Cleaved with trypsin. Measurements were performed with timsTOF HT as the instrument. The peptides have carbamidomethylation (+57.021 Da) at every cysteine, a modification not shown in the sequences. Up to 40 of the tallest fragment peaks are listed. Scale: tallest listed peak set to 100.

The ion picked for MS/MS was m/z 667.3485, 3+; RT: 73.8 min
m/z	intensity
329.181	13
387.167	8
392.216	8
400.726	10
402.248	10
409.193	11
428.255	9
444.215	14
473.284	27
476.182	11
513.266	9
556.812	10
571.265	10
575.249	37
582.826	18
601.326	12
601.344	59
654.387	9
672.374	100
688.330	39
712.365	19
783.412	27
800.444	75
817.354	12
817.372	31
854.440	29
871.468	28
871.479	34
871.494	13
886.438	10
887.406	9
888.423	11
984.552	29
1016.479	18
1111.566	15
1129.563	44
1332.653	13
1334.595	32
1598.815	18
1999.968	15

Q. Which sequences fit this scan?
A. MDTQVLEAQLAQAQAQVR
Match probability: 99%

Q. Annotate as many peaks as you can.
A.
402.248: y3
473.284: y4
601.344: y5
672.374: y6
800.444: y7
400.726: y7++
871.479: y8
984.552: y9
556.812: y10++
476.182: b4
575.249: b5
688.330: b6
817.372: b7
888.423: b8
1016.479: b9
1129.563: b10
1598.815: b15
783.412: y7-NH3
392.216: y7-NH3++
854.440: y8-NH3
1111.566: b10-H2O
329.181: int TQV

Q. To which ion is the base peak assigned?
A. What appears at m/z 672.374 is y6, namely the last 6 residues (AQAQVR), charge 1+.

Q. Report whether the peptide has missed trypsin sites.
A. Count: 0.

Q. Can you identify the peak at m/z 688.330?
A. That peak, m/z 688.330, is b6: the first 6 residues (MDTQVL), charge 1+.